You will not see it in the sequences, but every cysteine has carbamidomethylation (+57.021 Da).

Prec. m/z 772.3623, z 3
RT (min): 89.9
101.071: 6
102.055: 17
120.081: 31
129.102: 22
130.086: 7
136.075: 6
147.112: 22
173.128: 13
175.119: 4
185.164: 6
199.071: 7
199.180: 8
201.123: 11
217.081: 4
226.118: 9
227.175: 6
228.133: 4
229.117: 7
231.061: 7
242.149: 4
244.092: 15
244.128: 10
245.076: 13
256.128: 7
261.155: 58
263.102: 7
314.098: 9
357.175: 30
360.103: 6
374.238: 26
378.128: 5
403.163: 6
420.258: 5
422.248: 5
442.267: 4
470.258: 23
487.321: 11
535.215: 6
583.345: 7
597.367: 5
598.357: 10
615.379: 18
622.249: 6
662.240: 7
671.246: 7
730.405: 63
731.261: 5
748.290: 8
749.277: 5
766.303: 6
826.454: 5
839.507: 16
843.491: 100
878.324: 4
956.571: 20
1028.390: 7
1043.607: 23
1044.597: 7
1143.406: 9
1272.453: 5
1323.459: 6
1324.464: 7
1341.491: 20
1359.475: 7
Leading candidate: ATTM[Oxidation]NSGSFDDESIIDQLINK [0.99]
Modifications: oxidation on M4
Elemental formula: C96H155N25O39S
Precursor error: +0.7 ppm
Explained intensity: 85%
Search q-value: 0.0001
Source protein: E1 ubiquitin-activating enzyme (AXG93_421s1070, A0A176VKI0)
Location: 817-837
Taxon: Marchantia polymorpha
Peaks accounted for: 101.071 (imm(Q)), 102.055 (imm(E)), 120.081 (imm(F)), 129.102 (y1-H2O), 130.086 (y1-NH3), 147.112 (y1), 173.128 (SI-CO internal), 199.071 (ES-H2O internal), 199.180 (II-CO internal), 201.123 (SI internal), 217.081 (ES internal), 227.175 (II internal), 228.133 (IN internal), 229.117 (ID internal), 231.061 (DD internal), 242.149 (QL internal), 244.092 (DQ internal), 244.128 (y2-NH3), 245.076 (DE internal), 256.128 (b3-H2O), 261.155 (y2), 263.102 (FD internal), 357.175 (b4-CH4SO), 360.103 (DDE internal), 374.238 (y3), 378.128 (FDD internal), 403.163 (b4-H2O), 422.248 (y7^2+), 470.258 (IIDQ internal), 487.321 (y4), 535.215 (b5), 598.357 (y5-NH3), 615.379 (y5), 622.249 (b6), 662.240 (b7-NH3), 730.405 (y6), 748.290 (b8-H2O), 749.277 (b8-NH3), 766.303 (b8), 826.454 (y7-NH3), 843.491 (y7), 956.571 (y8), 1028.390 (b10), 1043.607 (y9), 1272.453 (b12), 1341.491 (b13-H2O)

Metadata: This one is from Marchantia polymorpha. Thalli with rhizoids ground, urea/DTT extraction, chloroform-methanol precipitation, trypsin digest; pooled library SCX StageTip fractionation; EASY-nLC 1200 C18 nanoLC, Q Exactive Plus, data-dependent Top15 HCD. Experimental condition: run type: fraction series; material: thallus with rhizoids; pooled conditions: Tak-1, Tak-2, Mpfer-1, Mpmri-1; extract: strong cation exchange fractionation; fraction: SCX fraction 5. The digest was prepared with trypsin. Recorded with HCD fragmentation (instrument: Q Exactive Plus).